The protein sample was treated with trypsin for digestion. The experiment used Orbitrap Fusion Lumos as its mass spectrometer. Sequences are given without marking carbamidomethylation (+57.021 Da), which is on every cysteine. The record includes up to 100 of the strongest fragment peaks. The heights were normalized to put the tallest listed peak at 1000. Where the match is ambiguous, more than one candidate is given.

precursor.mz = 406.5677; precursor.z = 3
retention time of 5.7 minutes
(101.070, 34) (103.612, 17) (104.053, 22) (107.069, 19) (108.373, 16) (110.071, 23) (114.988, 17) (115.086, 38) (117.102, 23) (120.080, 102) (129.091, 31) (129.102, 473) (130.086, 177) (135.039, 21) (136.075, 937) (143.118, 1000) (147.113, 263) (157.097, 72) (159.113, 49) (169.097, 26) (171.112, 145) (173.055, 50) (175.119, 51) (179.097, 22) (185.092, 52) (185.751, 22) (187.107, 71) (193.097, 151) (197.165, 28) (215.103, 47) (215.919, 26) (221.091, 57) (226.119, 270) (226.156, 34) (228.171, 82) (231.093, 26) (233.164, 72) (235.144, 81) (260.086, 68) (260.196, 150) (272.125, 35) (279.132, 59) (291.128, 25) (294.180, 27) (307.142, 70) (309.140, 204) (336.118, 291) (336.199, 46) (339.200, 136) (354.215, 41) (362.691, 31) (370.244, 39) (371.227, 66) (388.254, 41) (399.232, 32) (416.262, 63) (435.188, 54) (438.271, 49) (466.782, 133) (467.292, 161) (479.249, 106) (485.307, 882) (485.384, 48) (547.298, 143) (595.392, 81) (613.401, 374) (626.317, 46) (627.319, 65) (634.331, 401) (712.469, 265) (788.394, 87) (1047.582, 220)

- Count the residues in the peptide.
  Its length is 11 residues.

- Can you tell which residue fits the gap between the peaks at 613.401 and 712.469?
  The residue matching the gap of 99.068 is valine (V), residue mass 99.068.

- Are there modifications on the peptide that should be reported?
  No, none.

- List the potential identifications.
  - AVDGYVKPQIK | 99%

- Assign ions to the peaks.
  143.118 a2 | 136.075 Imm-Y | 485.307 y4 | 129.102 y1-H2O | 613.401 y5 | 336.118 int. DGY | 226.119 int. PQ | 712.469 y6 | 147.113 y1 | 1047.582 y9 | 130.086 y1-NH3 | 193.097 int. GY-CO | 260.196 y2 | 171.112 b2 | 339.200 int. PQI | 466.782 y8^2 | 228.171 int. VK | 187.107 int. VD-CO | 371.227 y3-NH3 | 221.091 int. GY | 435.188 int. VDGY | 173.055 int. DG | 438.271 y7^2 | 215.103 int. VD | 388.254 y3 | 354.215 int. KPQ | 370.244 y3-H2O | 272.125 int. VDG | 101.070 Imm-Q | 226.156 int. KP

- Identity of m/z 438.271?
  Ion y7^2 is the peak at m/z 438.271: the last 7 residues (YVKPQIK), charge 2+.

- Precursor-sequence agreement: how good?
  The expected m/z is 406.5678, making the error -0.2 ppm.

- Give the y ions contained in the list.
  y1, y2, y3, y4, y5, y6, y7, y8 and y9.